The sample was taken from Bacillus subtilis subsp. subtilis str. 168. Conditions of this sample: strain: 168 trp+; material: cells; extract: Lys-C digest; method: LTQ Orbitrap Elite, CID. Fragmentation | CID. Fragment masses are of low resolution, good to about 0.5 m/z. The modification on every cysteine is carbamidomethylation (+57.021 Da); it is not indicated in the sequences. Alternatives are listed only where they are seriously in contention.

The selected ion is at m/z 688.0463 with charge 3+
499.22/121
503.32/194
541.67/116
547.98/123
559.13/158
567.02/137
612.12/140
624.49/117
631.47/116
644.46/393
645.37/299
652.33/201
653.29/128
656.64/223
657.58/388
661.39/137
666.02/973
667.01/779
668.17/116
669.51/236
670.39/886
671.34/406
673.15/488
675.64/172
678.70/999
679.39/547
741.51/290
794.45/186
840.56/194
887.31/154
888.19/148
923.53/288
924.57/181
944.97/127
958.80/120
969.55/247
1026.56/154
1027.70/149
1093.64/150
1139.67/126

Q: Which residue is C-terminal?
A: Lysine, symbol K.

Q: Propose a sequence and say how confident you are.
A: ITRAGIEVEGIEYKGEGIK
Probability correct: 99%

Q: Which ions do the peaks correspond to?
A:
m/z 499.22: b5
m/z 503.32: y5
m/z 612.12: y11 2+
m/z 631.47: y6
m/z 661.39: y12 2+
m/z 741.51: b7
m/z 794.45: y7
m/z 840.56: b8
m/z 923.53: y8
m/z 958.80: b18 2+
m/z 969.55: b9
m/z 1026.56: b10
m/z 1093.64: y10
m/z 1139.67: b11

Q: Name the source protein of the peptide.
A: Phenylalanine--tRNA ligase beta subunit (pheT, P17922), residues 26 to 44.